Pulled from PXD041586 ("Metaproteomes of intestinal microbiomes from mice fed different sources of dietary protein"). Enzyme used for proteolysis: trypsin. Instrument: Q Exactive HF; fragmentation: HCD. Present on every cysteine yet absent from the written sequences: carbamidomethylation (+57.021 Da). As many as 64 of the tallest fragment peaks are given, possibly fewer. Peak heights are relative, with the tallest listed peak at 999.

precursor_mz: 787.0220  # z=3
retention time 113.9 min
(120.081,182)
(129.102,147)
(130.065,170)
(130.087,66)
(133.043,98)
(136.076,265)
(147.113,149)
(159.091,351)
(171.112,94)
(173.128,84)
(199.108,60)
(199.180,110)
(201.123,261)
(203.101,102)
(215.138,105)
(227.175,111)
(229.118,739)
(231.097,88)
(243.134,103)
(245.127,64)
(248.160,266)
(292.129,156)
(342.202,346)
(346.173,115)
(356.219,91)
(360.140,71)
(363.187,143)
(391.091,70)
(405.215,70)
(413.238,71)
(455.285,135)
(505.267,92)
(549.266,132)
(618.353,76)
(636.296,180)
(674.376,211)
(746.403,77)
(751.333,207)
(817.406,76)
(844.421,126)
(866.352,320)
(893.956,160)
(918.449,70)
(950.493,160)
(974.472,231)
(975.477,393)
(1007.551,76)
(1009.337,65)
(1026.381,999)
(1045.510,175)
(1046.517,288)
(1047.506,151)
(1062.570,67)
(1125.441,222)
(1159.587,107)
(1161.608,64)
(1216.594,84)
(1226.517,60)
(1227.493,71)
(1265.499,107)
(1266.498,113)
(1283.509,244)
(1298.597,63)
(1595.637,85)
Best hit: VEILYQGSWGTVCDDSWDTK
Estimated probability: 99%
PTMs: only the fixed ones
Chemical formula: C104H151N25O36S
Calculated mass: 2358.0474 Da
Cleavages seen: 15 of 19
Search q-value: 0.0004
What each peak is:
(120.081,182) "?"
(129.102,147) "y1-H2O+"
(130.065,170) "?"
(130.087,66) "y1-NH3+"
(133.043,98) "immonium C(cam)"
(136.076,265) "immonium Y"
(147.113,149) "y1+"
(159.091,351) "immonium W"
(171.112,94) "?"
(173.128,84) "?"
(199.108,60) "?"
(199.180,110) "int(IL-CO)"
(201.123,261) "a2+"
(203.101,102) "?"
(215.138,105) "int(EI-CO)"
(227.175,111) "int(IL)"
(229.118,739) "b2+"
(231.097,88) "?"
(243.134,103) "int(EI)"
(245.127,64) "?"
(248.160,266) "y2+"
(292.129,156) "int(YQ)"
(342.202,346) "b3+"
(346.173,115) "?"
(356.219,91) "int(EIL)"
(360.140,71) "?"
(363.187,143) "y3+"
(391.091,70) "int(CDD)"
(405.215,70) "int(LYQ)"
(413.238,71) "?"
(455.285,135) "b4+"
(505.267,92) "?"
(549.266,132) "y4+"
(618.353,76) "b5+"
(636.296,180) "y5+"
(674.376,211) "?"
(746.403,77) "b6+"
(751.333,207) "y6+"
(817.406,76) "?"
(844.421,126) "?"
(866.352,320) "y7+"
(893.956,160) "?"
(918.449,70) "?"
(950.493,160) "?"
(974.472,231) "?"
(975.477,393) "?"
(1007.551,76) "?"
(1009.337,65) "?"
(1026.381,999) "y8+"
(1045.510,175) "?"
(1046.517,288) "?"
(1047.506,151) "?"
(1062.570,67) "?"
(1125.441,222) "y9+"
(1159.587,107) "?"
(1161.608,64) "?"
(1216.594,84) "b11-H2O+"
(1226.517,60) "?"
(1227.493,71) "?"
(1265.499,107) "y11-H2O+"
(1266.498,113) "y11-NH3+"
(1283.509,244) "y11+"
(1298.597,63) "?"
(1595.637,85) "y14-H2O+"